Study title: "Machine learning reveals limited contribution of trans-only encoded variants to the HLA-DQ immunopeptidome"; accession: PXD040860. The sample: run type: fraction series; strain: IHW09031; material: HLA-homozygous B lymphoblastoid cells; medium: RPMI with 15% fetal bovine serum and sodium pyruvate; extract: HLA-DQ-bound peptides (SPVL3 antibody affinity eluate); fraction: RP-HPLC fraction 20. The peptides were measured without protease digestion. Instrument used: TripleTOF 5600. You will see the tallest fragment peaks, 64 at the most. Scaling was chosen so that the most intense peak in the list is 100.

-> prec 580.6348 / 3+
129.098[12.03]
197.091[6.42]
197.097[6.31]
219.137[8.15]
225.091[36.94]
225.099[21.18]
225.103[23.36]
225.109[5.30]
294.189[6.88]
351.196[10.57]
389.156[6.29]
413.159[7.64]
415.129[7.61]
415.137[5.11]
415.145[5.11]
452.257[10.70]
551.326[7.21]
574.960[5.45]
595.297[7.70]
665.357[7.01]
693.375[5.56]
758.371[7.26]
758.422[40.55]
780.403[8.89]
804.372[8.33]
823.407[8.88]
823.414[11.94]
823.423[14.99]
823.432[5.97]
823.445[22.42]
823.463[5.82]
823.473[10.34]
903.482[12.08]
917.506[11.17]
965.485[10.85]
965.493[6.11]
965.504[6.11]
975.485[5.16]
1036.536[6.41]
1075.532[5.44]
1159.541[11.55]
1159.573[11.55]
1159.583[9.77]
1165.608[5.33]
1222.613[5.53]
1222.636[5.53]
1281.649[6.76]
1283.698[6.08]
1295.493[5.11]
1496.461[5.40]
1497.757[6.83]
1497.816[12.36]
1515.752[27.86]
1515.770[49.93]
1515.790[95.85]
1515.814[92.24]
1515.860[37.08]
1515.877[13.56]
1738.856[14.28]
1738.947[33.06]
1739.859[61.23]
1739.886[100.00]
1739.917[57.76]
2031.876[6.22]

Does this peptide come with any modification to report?
Modifications to report: none.

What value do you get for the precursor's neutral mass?
First m/z − 1.00728, then × 3: 1738.883 Da.

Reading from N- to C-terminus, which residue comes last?
That is lysine (K).

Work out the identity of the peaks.
* 197.097 = a2
* 225.099 = b2
* 294.189 = y2
* 351.196 = y3
* 452.257 = y4
* 551.326 = y5
* 574.960 = prec-NH3+++
* 595.297 = b10++
* 665.357 = y6
* 693.375 = internal PRYYI
* 758.422 = y13++
* 780.403 = internal PRYYIS
* 804.372 = b6
* 823.432 = y8
* 1075.532 = b9
* 1497.757 = y13-H2O
* 1515.790 = y13
* 1739.886 = prec

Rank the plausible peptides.
SHPRYYISANVTGFK [0.99]

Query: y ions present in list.
y2, y3, y4, y5, y6, y8 and y13.

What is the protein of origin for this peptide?
Ceramide glucosyltransferase (UGCG, Q16739), residues 192 to 206.

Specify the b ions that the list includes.
b2, b6, b9 and b10.

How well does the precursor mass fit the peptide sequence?
Using the theoretical m/z of 580.6336, one obtains an error of +2.0 ppm.